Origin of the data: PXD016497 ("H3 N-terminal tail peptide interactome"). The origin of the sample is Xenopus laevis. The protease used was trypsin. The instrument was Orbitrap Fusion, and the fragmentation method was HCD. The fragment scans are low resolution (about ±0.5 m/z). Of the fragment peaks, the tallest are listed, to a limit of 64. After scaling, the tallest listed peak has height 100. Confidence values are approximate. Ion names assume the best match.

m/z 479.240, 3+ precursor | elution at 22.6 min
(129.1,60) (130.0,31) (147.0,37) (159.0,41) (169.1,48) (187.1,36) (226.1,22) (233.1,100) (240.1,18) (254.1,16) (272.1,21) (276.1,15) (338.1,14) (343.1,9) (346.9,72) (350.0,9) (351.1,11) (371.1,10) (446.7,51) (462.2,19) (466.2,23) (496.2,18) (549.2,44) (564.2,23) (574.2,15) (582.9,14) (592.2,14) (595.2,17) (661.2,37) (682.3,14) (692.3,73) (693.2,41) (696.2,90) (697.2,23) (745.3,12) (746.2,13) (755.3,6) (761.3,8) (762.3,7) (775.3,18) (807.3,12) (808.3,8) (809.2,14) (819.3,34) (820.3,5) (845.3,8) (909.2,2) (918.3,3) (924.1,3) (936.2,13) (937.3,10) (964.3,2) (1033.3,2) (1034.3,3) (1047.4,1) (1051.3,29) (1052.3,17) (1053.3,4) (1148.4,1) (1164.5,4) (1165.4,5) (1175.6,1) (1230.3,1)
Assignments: y1 at 147.0; y3 at 466.2; y4 at 595.2; y5 at 692.3; y5^2+ at 346.9; y6 at 807.3; y7 at 936.2; y8 at 1051.3; y8^3+ at 351.1; y9 at 1164.5; y9^2+ at 582.9; b3 at 272.1; y1-H2O at 129.1; y7-H2O at 918.3; y8-H2O at 1033.3; y8-NH3 at 1034.3; b3-H2O at 254.1; y9-NH3^2+ or y9-H2O^2+ at 574.2; y5 isotope at 693.2; y6 isotope at 808.3; y7 isotope at 937.3; y8 isotope at 1052.3
Assignment: IGTIDEDPEYRK
Confidence: very strong
Elemental formula: C62H98N16O23; Monoisotopic mass: 1434.6991 Da; Explained intensity: 38%; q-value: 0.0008; Measured neutral mass: 1434.698 Da; Stretches of unproven order: I1-T3, Y10-R11